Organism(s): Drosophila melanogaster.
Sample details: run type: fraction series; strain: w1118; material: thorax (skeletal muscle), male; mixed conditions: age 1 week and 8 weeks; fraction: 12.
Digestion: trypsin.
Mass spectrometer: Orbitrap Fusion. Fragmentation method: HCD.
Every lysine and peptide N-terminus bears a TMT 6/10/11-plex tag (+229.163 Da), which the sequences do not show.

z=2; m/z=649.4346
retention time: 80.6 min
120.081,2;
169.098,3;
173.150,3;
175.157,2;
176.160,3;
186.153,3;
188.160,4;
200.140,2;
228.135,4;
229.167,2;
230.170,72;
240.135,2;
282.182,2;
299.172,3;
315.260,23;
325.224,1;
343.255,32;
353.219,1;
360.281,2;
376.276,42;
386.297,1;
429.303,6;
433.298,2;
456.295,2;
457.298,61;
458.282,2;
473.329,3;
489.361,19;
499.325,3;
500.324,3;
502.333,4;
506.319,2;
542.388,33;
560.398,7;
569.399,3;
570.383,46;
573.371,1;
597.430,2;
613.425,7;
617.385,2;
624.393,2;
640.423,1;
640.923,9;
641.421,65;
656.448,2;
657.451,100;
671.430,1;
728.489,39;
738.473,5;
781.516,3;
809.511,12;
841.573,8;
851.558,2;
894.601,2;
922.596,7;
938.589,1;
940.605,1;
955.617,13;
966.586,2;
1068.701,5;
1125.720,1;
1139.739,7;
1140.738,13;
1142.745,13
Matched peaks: [(376.28, "y1 +K"), (489.36, "y2 +I"), (560.40, "y3 +A"), (657.45, "y4 +P"), (728.49, "y5 +A"), (841.57, "y6 +I"), (955.62, "y7 +N"), (343.26, "b1 +L"), (457.30, "b2 +N"), (570.38, "b3 +I"), (641.42, "b4 +A"), (738.47, "b5 +P"), (809.51, "b6 +A"), (922.60, "b7 +I"), (938.59, "y7-NH3"), (624.39, "b4-NH3"), (315.26, "a1"), (429.30, "a2"), (542.39, "a3"), (613.43, "a4"), (781.52, "a6"), (894.60, "a7"), (640.92, "p-NH3++"), (169.10, "internal AP"), (200.14, "internal NI-CO"), (228.14, "internal NI"), (240.14, "internal APA"), (282.18, "internal IAP"), (299.17, "internal NIA"), (353.22, "internal IAPA"), (230.17, "tag ion")]
Hits:
  LNIAPAIK [0.99]
Modified residues: only the fixed ones
Monoisotopic mass: 1296.8535 Da
Mass error: +0.9 ppm
Intensity explained: 86%
Bonds covered: 7 of 7
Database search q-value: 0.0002
Protein: Protein boule (bol, Q24207)
Residues: 103-110
Observed mass: 1296.855 Da